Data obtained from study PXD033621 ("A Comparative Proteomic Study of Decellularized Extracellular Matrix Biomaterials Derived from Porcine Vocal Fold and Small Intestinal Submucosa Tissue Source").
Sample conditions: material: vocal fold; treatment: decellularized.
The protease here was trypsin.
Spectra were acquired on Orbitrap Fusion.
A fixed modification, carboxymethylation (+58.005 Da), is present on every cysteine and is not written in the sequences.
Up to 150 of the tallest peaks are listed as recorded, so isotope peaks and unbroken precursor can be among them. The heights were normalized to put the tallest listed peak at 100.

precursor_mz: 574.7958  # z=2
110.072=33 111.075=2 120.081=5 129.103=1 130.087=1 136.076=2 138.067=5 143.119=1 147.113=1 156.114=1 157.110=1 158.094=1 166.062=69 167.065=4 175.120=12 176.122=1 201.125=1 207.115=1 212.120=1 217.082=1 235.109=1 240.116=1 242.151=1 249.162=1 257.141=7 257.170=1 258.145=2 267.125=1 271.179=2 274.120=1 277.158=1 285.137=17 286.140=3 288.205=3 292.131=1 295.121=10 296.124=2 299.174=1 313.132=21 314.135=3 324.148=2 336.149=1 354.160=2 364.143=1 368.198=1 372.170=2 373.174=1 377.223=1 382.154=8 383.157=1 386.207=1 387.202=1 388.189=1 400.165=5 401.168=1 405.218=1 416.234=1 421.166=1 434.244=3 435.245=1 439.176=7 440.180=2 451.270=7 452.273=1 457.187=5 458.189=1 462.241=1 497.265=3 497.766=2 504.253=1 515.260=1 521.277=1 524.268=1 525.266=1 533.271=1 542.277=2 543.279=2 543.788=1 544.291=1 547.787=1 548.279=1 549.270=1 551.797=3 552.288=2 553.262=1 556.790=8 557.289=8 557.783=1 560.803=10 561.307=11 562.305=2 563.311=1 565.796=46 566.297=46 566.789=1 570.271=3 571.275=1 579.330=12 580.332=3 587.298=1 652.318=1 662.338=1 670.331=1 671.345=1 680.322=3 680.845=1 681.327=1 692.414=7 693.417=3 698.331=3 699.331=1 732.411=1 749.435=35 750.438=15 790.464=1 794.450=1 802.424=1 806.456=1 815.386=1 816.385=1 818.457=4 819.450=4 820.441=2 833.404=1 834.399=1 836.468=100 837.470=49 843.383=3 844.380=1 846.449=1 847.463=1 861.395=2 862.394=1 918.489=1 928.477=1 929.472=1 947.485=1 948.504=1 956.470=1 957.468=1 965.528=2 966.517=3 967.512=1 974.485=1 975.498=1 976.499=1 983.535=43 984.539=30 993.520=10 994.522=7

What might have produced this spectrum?
(+27.99)-HFSGLQYLR
Chance of being right: 0.90
Alternative assignments: none in contention

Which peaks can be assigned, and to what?
110.072 -> imm H; 111.075 -> imm H isotope; 120.081 -> imm F; 136.076 -> imm Y; 138.067 -> a1; 157.110 -> y1-H2O; 158.094 -> y1-NH3; 166.062 -> b1; 167.065 -> b1 isotope; 175.120 -> y1; 176.122 -> y1 isotope; 207.115 -> int(FS-CO); 235.109 -> int(FS); 242.151 -> int(LQ); 249.162 -> int(YL-CO); 258.145 -> int(SGL); 271.179 -> y2-NH3; 277.158 -> int(YL); 285.137 -> a2; 286.140 -> a2 isotope; 288.205 -> y2; 292.131 -> int(QY); 295.121 -> b2-H2O; 296.124 -> b2-H2O isotope; 299.174 -> int(GLQ); 313.132 -> b2; 314.135 -> b2 isotope; 372.170 -> a3; 373.174 -> a3 isotope; 382.154 -> b3-H2O; 383.157 -> b3-H2O isotope; 386.207 -> int(SGLQ); 400.165 -> b3; 401.168 -> b3 isotope; 405.218 -> int(LQY); 434.244 -> y3-NH3; 435.245 -> y3-NH3 isotope; 439.176 -> b4-H2O; 440.180 -> b4-H2O isotope; 451.270 -> y3; 452.273 -> y3 isotope; 457.187 -> b4; 458.189 -> b4 isotope; 462.241 -> int(GLQY); 542.277 -> a5; 565.796 -> precursor-H2O²⁺; 566.297 -> precursor-H2O²⁺ isotope; 570.271 -> b5; 571.275 -> b5 isotope; 579.330 -> y4; 580.332 -> y4 isotope; 670.331 -> a6; 680.322 -> b6-H2O; 681.327 -> b6-H2O isotope; 692.414 -> y5; 693.417 -> y5 isotope; 698.331 -> b6; 699.331 -> b6 isotope; 732.411 -> y6-NH3; 749.435 -> y6; 750.438 -> y6 isotope; 818.457 -> y7-H2O; 833.404 -> a7; 836.468 -> y7; 837.470 -> y7 isotope; 843.383 -> b7-H2O; 844.380 -> b7-H2O isotope; 861.395 -> b7; 862.394 -> b7 isotope; 956.470 -> b8-H2O; 957.468 -> b8-H2O isotope; 965.528 -> y8-H2O; 966.517 -> y8-NH3; 967.512 -> y8-NH3 isotope; 974.485 -> b8; 983.535 -> y8; 984.539 -> y8 isotope